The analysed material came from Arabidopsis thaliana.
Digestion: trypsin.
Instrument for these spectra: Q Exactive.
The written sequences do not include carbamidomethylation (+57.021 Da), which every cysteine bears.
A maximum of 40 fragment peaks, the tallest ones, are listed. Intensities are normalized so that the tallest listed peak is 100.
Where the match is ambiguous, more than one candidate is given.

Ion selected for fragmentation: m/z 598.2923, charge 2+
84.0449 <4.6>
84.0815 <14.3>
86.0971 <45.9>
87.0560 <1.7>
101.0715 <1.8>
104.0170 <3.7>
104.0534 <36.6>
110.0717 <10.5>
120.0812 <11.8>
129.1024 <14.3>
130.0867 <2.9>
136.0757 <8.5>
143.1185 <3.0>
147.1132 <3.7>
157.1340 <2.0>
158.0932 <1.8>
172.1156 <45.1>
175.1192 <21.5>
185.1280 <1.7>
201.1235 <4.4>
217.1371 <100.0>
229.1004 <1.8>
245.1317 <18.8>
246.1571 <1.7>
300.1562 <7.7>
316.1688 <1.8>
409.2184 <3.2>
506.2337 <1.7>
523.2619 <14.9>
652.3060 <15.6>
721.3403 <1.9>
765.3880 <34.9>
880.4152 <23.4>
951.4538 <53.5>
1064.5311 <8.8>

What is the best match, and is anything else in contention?
#1 MLADLENYAR, probability 99%

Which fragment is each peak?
{"84.0449": "E-H2O immonium", "86.0971": "L/I immonium", "87.0560": "N immonium", "104.0534": "M immonium", "136.0757": "Y immonium", "157.1340": "int(LA-CO)", "158.0932": "y1-NH3", "175.1192": "y1", "185.1280": "int(LA)", "217.1371": "a2", "245.1317": "b2", "246.1571": "y2", "300.1562": "int(LAD)", "316.1688": "b3", "409.2184": "y3", "506.2337": "y4-NH3", "523.2619": "y4", "652.3060": "y5", "765.3880": "y6", "880.4152": "y7", "951.4538": "y8", "1064.5311": "y9"}

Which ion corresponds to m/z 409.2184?
The annotation at m/z 409.2184 is y3, which stands for the last 3 residues (YAR), charge 1+.

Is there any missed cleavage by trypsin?
Missed cleavages: none.

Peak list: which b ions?
b2 and b3.